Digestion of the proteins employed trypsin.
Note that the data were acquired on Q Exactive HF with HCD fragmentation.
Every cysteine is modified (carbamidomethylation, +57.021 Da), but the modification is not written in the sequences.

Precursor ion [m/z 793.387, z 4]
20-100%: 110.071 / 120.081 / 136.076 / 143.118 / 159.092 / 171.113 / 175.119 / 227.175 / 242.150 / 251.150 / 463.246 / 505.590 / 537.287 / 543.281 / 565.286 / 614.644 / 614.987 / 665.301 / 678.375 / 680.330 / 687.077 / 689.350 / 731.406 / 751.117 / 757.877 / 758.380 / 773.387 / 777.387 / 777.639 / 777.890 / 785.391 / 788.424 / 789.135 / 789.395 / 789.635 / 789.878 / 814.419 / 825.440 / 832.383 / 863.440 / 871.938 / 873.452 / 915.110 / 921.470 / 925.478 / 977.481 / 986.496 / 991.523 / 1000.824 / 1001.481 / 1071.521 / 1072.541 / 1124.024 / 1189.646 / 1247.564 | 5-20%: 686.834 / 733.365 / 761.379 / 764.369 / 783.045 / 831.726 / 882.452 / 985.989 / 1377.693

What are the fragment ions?
175.119 y1 +R, 731.406 y6, 788.424 y7 +G, 925.478 y8 +H, 463.246 y8(2+), 1072.541 y9 +F, 1377.693 y12 +SAF, 689.350 y12(2+), 757.877 y13(2+) +H, 505.590 y13(3+), 814.419 y14(2+) +I, 543.281 y14(3+), 871.938 y15(2+) +D, 921.470 y16(2+) +V, 614.644 y16(3+), 985.989 y17(2+) +E, 1071.521 y19(2+) +GN, 831.726 y22(3+) +FGM[Oxidation], 915.110 y24(3+) +HL, 1000.824 y26(3+) +AW, 171.113 b2 +AV, 242.150 b3 +A, 565.286 b5 +WH, 678.375 b6 +L, 825.440 b7 +F, 882.452 b8 +G, 665.301 b12(2+), 977.481 y17-NH3(2+), 143.118 a2, 777.387 p-CH4SO(4+), 789.135 p-NH3(4+), 227.175 int(LL), 251.150 int(HL), 110.071 H immonium, 120.081 F immonium, 159.092 W immonium, 758.380 y13(2+)+i, 777.639 p-CH4SO(4+)+i, 777.890 p-CH4SO(4+)+2i, 986.496 y17(2+)+i

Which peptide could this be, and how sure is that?
  AVAWHLFGM[Oxidation]GNEVDIHSAFFHGNTLLDR (confidence 99%)

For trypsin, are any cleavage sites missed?
The peptide contains none.

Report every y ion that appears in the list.
y1, y6, y7, y8, y9, y12, y13, y14, y15, y16, y17, y19, y22, y24 and y26.

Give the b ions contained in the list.
b2, b3, b5, b6, b7, b8 and b12.